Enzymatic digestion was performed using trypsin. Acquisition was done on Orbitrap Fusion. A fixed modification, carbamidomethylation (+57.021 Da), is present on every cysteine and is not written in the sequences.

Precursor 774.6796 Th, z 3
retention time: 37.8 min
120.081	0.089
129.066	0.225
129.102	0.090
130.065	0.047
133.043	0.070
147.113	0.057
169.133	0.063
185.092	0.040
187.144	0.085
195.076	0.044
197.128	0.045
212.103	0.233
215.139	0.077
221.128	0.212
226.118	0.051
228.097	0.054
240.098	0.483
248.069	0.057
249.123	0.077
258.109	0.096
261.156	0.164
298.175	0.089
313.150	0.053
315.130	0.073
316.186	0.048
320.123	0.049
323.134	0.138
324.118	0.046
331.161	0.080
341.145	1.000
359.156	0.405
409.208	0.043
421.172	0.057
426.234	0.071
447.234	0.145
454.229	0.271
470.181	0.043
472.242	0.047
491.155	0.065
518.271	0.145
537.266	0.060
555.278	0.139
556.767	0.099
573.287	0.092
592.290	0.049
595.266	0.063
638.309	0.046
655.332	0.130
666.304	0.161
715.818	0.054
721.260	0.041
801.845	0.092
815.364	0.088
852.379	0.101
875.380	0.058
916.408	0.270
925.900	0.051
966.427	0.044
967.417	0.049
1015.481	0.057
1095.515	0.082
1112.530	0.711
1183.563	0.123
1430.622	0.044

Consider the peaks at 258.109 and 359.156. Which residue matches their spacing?
The two peaks differ by 101.047; this matches threonine (T), residue mass 101.048.

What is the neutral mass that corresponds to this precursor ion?
2321.017 Da, which is the difference m/z − 1.00728 multiplied by 3.

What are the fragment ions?
341.145 b3-H2O | 1112.530 y9 | 240.098 b2-H2O | 359.156 b3 | 454.229 b4-H2O | 916.408 y7 | 221.128 internal TF-CO | 261.156 y2 | 666.304 internal PVTCHA | 518.271 y4 | 447.234 y3 | 555.278 b5-H2O | 655.332 y5 | 1183.563 y10 | 556.767 y9++ | 258.109 b2 | 801.845 y14++ | 573.287 b5 | 129.102 y1-H2O | 120.081 F immonium | 298.175 internal PVT | 815.364 y6 | 187.144 internal TL-CO | 331.161 a3 | 215.139 internal TL | 249.123 internal TF | 133.043 C(cam) immonium | 595.266 internal PVTCH | 169.133 internal PV-CO | 875.380 y15++ | 147.113 y1 | 421.172 internal TFGD | 1015.481 y8 | 248.069 internal SC | 715.818 y12++ | 925.900 y16++ | 592.290 y10++ | 320.123 internal FGD | 316.186 internal TLT | 472.242 b4 | 638.309 y5-NH3 | 197.128 internal PV | 1430.622 y12 | 470.181 internal TCHA

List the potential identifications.
[+42.0106]-SQTLTFGDSCAPVTCHAWNK
Estimated confidence: 0.99

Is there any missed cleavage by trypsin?
Zero.